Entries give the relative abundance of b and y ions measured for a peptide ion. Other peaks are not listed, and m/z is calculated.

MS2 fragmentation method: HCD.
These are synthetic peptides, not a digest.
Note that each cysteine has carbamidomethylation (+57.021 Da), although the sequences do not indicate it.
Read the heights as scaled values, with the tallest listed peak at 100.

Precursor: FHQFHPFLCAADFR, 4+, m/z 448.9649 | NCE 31
175.119 / 17 (y1)
254.629 / 3 (y4++)
285.135 / 26 (b2)
322.187 / 100 (y2)
349.164 / 4 (b5++)
397.690 / 11 (b6++)
413.193 / 10 (b3)
437.214 / 59 (y3)
471.224 / 49 (b7++)
508.251 / 29 (y4)
527.767 / 31 (b8++)
560.262 / 4 (b4)
579.289 / 12 (y5)
607.782 / 14 (b9++)
643.300 / 3 (b10++)
697.320 / 19 (b5)
941.442 / 3 (b7)
1054.526 / 2 (b8)

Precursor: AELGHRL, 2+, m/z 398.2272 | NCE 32
132.102 / 3 (y1)
201.087 / 34 (b2)
241.645 / 13 (y4++)
288.203 / 7 (y2)
298.187 / 13 (y5++)
362.709 / 1 (y6++)
425.262 / 13 (y3)
482.283 / 100 (y4)
595.367 / 69 (y5)
724.410 / 9 (y6)

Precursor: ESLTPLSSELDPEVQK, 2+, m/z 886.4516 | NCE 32
147.113 / 3 (y1)
217.082 / 11 (b2)
275.171 / 10 (y2)
330.166 / 12 (b3)
374.240 / 10 (y3)
431.214 / 16 (b4)
503.282 / 1 (y4)
528.266 / 2 (b5)
600.335 / 100 (y5)
671.348 / 26 (y12++)
715.362 / 14 (y6)
721.872 / 7 (y13++)
728.383 / 1 (b7)
828.446 / 10 (y7)
957.489 / 7 (y8)
1044.521 / 17 (y9)
1131.553 / 31 (y10)
1244.637 / 9 (y11)
1341.690 / 68 (y12)
1442.737 / 5 (y13)